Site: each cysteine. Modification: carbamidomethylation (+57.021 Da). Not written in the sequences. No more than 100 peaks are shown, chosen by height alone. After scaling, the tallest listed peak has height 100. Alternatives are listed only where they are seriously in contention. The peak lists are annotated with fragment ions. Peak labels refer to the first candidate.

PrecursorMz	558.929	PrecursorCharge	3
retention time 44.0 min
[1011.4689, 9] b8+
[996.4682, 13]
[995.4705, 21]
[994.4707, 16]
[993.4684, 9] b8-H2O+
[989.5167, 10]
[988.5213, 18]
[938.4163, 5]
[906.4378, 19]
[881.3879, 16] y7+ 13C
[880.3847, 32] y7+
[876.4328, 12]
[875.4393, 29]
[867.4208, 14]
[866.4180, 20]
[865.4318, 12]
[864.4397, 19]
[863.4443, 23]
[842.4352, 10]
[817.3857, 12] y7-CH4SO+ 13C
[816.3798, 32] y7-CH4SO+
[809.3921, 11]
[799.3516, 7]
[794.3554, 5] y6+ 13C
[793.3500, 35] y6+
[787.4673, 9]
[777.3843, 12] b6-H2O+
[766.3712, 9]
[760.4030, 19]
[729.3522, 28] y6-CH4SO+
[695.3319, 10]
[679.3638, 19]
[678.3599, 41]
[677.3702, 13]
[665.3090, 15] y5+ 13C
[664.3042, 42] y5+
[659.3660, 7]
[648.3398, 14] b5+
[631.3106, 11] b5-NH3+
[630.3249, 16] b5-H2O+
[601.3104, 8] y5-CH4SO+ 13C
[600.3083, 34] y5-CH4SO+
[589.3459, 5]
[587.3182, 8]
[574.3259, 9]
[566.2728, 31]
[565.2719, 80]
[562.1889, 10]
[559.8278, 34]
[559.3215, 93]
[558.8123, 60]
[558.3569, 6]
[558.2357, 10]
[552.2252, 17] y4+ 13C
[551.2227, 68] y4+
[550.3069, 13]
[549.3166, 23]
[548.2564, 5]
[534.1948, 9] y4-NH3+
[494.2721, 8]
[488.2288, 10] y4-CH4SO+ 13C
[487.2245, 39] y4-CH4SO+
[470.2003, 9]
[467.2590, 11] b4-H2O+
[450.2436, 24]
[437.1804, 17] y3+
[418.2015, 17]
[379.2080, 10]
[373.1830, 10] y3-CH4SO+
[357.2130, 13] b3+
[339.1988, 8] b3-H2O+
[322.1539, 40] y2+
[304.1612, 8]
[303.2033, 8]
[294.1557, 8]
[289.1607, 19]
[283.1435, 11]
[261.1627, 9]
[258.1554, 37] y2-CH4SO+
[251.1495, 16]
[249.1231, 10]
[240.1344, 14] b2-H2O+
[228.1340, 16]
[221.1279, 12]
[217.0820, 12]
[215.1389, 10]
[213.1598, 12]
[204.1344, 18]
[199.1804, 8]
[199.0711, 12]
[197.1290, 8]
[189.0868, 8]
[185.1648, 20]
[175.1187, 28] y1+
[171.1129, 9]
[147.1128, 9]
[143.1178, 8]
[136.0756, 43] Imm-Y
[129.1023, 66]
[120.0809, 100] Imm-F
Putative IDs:
#1 EKVQYFSELNDM(+15.99)R (confident, 99%)
PTMs: oxidation on M12
Chemical formula: C72H111N19O25S
Neutral mass: 1673.765 Da
Probably mixed in: IHQAVQEGMIFENR, 3+, precursor 557.95. Ions: b2+ 251.1495, y2+ 289.1607, b3+ 379.2080, y3+ 418.2015, b4+ 450.2436, b5+ 549.3166, y4+ 565.2719, b6+ 677.3702, y5+ 678.3599, y6+ 809.3921, y7+ 866.4180, b9+ 994.4707

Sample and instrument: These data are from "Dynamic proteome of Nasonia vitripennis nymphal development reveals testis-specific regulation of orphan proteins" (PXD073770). Origin (species): Nasonia vitripennis. The digestion used trypsin. Which instrument? Q Exactive HF.